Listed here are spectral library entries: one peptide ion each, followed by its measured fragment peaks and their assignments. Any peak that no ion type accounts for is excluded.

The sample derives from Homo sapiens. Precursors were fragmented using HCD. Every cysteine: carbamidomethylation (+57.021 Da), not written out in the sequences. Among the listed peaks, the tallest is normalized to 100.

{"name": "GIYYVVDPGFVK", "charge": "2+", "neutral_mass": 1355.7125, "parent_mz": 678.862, "ions": [[120.081,3,"immonium F"],[129.102,3,"y1-H2O"],[136.075,56,"immonium Y"],[143.117,13,"a2"],[147.112,5,"y1"],[171.112,5,"b2"],[246.180,4,"y2"],[299.137,22,"int. YY-CO"],[302.146,5,"int. PGF"],[327.134,15,"int. YY"],[334.175,23,"b3"],[401.216,3,"int. PGFV"],[426.199,5,"int. YYV"],[469.242,5,"a4"],[497.238,5,"b4"],[547.322,100,"y5"],[662.348,12,"y6"],[761.417,26,"y7"],[860.483,26,"y8"],[1023.551,21,"y9"]]}
Probability: 0.99

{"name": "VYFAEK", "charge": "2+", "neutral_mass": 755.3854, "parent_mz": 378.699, "ions": [[120.081,7,"immonium F"],[129.103,13,"y1-H2O"],[130.086,4,"y1-NH3"],[136.076,85,"immonium Y"],[147.113,14,"y1"],[191.118,3,"int. FA-CO"],[201.087,2,"int. AE"],[219.113,11,"int. FA"],[235.144,89,"a2"],[258.145,16,"y2-H2O"],[263.139,17,"b2"],[276.155,16,"y2"],[283.144,3,"int. YF-CO"],[311.139,3,"int. YF"],[347.193,20,"y3"],[348.156,4,"int. FAE"],[494.261,100,"y4"],[657.323,42,"y5"]]}
Probability: 0.99

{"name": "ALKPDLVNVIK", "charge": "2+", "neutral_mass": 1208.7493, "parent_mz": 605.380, "ions": [[129.102,89,"y1-H2O"],[147.113,6,"y1"],[157.133,12,"a2"],[185.128,5,"b2"],[242.186,7,"y2-H2O"],[260.198,5,"y2"],[326.170,8,"int. PDL"],[425.240,6,"int. PDLV"],[449.273,5,"y8 2+"],[473.311,7,"y4"],[504.809,4,"y9-NH3 2+"],[513.321,18,"y9 2+"],[539.282,9,"int. PDLVN"],[638.349,19,"int. PDLVNV"],[685.461,8,"y6"],[800.489,5,"y7"],[851.500,6,"b8"],[879.528,4,"y8-H2O"],[880.523,4,"y8-NH3"],[897.539,100,"y8"],[950.568,5,"b9"],[1025.634,6,"y9"]]}
Probability: 0.99

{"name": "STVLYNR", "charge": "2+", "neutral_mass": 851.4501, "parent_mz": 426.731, "ions": [[136.075,6,"immonium Y"],[158.092,3,"y1-NH3"],[161.092,18,"a2"],[171.076,13,"b2-H2O"],[173.128,7,"int. TV-CO"],[175.119,13,"y1"],[185.164,9,"int. VL-CO"],[189.086,20,"b2"],[201.123,4,"int. TV"],[213.159,5,"int. VL"],[270.144,28,"b3-H2O"],[272.134,7,"y2-NH3"],[288.154,5,"b3"],[289.161,9,"y2"],[435.195,5,"y3-NH3"],[452.224,61,"y3"],[548.281,5,"y4-NH3"],[565.308,100,"y4"],[647.350,4,"y5-NH3"],[664.376,79,"y5"],[765.424,3,"y6"]]}
Probability: 0.99